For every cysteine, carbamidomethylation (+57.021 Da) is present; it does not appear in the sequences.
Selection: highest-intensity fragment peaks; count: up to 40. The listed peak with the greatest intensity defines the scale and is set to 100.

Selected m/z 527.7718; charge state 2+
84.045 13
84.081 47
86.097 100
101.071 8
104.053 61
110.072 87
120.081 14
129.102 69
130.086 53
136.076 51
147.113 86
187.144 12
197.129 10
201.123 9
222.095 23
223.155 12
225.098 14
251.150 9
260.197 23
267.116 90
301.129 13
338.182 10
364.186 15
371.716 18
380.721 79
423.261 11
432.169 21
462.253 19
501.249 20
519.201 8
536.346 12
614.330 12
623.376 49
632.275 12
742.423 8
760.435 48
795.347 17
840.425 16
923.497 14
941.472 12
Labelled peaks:
147.113 y1
260.197 y2
423.261 y3
536.346 y4
623.376 y5
760.435 y6
380.721 y6^2
923.497 y7
462.253 y7^2
432.169 b3
519.201 b4
795.347 b6
129.102 y1-H2O
130.086 y1-NH3
742.423 y6-H2O
371.716 y6-H2O^2
267.116 a2
201.123 internal SL
225.098 internal HS
301.129 internal YH
338.182 internal HSL
364.186 internal SLY
501.249 internal YHSL
84.081 K-NH3 immonium
86.097 L/I immonium
104.053 M immonium
110.072 H immonium
136.076 Y immonium
Top hit: MYHSLYLK
Estimated probability: 0.99
Mods: none
Molecular formula: C50H75N11O12S
Precursor mass error: -2.5 ppm
Bond coverage: 7 of 7
Protein: Large ribosomal subunit protein eL19 (RPL19, P84098)
Protein's organism: Homo sapiens
Observed mass: 1053.529 Da
Residues whose order the peaks leave open: none

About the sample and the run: Species of origin: Homo sapiens. The sample: run type: fraction series; strain: Hep3B; material: cells; health: hepatocellular carcinoma; method: Q Exactive, data-dependent LC-MS/MS; fraction: fraction 9. The spectra were recorded with HCD fragmentation.